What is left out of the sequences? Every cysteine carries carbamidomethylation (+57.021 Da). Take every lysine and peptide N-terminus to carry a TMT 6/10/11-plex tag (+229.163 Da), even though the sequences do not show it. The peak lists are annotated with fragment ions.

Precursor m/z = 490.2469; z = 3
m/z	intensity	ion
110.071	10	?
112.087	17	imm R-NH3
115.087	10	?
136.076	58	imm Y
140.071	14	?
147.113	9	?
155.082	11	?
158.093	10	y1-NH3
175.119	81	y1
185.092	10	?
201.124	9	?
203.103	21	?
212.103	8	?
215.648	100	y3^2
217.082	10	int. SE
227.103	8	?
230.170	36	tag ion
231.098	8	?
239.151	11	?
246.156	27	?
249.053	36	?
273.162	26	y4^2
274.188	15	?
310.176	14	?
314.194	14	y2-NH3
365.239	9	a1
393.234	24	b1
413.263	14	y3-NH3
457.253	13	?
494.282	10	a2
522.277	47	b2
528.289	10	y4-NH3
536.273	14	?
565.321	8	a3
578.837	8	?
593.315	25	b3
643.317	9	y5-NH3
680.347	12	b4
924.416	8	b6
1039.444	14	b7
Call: YEASEDDVRR
Confidence: secure, 99%
Monoisotopic mass: 1467.7157 Da
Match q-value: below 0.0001
From protein: LD23875p (Dmel\CG10565, Q9VP77)
Protein positions: 88-97
Species: Drosophila melanogaster
Measured neutral mass: 1467.719 Da

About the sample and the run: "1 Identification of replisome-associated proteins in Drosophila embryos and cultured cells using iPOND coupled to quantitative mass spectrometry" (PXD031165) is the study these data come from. Biological source: Drosophila melanogaster. Sample details: extract: iPOND streptavidin pull-down of EdU-labelled nascent chromatin; multiplexed conditions: EdU pulse and thymidine chase replicates. The protease used was trypsin. Dissociation method: HCD.